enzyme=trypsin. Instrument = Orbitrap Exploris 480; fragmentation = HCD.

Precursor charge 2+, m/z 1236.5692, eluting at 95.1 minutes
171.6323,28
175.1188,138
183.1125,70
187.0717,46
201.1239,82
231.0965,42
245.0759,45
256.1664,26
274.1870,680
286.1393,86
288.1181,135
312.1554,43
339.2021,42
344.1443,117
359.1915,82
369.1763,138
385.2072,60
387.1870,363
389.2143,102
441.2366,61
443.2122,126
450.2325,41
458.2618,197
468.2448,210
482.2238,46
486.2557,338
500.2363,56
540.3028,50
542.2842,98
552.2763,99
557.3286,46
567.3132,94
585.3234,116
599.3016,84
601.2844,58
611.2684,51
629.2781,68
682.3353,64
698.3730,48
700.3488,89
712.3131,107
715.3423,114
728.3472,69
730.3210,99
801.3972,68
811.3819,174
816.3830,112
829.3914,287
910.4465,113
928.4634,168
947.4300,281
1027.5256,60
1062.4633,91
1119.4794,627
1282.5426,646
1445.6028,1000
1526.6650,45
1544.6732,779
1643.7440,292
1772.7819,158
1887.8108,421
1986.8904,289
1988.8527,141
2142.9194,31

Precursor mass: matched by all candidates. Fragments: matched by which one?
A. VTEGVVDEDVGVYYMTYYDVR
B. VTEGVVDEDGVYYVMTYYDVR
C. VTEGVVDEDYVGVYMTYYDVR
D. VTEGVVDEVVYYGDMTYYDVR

Answer: D (VTEGVVDEVVYYGDMTYYDVR).

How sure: near certain
Peak annotations:
ion	m/z
y1 +R	175.1188
y2 +V	274.1870
y3 +D	389.2143
y4 +Y	552.2763
y5 +Y	715.3423
y6 +T	816.3830
y7 +M	947.4300
y8 +D	1062.4633
y9 +G	1119.4794
y10 +Y	1282.5426
y11 +Y	1445.6028
y12 +V	1544.6732
y13 +V	1643.7440
y14 +E	1772.7819
y15 +D	1887.8108
y16 +V	1986.8904
b2 +VT	201.1239
b4 +EG	387.1870
b5 +V	486.2557
b6 +V	585.3234
b7 +D	700.3488
b8 +E	829.3914
b9 +V	928.4634
b10 +V	1027.5256
y12-18	1526.6650
b2-18	183.1125
b3-18	312.1554
b4-18	369.1763
b5-18	468.2448
b6-18	567.3132
b7-18	682.3353
b8-18	811.3819
b9-18	910.4465
a4	359.1915
a5	458.2618
a6	557.3286
a8	801.3972
internal EG	187.0717
internal TE	231.0965
internal DE	245.0759
internal GVV	256.1664
internal EGV	286.1393
internal TEG	288.1181
internal VDE	344.1443
internal EGVV	385.2072
internal VVDE	443.2122